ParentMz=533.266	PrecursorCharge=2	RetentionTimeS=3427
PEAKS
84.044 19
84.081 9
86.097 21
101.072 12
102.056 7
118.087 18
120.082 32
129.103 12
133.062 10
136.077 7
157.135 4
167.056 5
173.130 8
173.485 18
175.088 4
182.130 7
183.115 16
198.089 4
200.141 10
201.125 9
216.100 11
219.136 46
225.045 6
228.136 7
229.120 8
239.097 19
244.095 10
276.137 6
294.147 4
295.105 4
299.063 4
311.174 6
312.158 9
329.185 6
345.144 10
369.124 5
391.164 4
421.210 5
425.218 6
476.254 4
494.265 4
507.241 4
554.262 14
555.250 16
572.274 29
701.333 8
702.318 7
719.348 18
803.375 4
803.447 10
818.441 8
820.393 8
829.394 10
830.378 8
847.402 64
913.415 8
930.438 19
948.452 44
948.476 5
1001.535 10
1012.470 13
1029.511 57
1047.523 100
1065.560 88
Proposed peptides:
* QVTNEFQTV (99%)
Calculated mass: 1064.5138 Da
Matched intensity: 50%
Bonds covered: 6 of 8
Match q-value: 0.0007
Ions assigned: y1 118.09, y2 219.14, y4 494.27, b2 228.14, b3 329.19, b5 572.27, b6 719.35, b7 847.40, b8 948.45, y2-18 201.13, y4-18 476.25, y7-18 820.39, b3-18 311.17, b3-17 312.16, b4-18 425.22, b5-18 554.26, b5-17 555.25, b6-18 701.33, b6-17 702.32, b7-18 829.39, b7-17 830.38, b8-18 930.44, a1 101.07, a2 200.14, TN-18 internal 198.09, TN internal 216.10, NE internal 244.10, FQ internal 276.14, TNE internal 345.14, NEF internal 391.16, Imm-E-18 84.04, Imm-E 102.06, Imm-F 120.08

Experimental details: Taxon: Homo sapiens. No protease step here; the peptides were measured undigested. The peptides were measured on Orbitrap Fusion.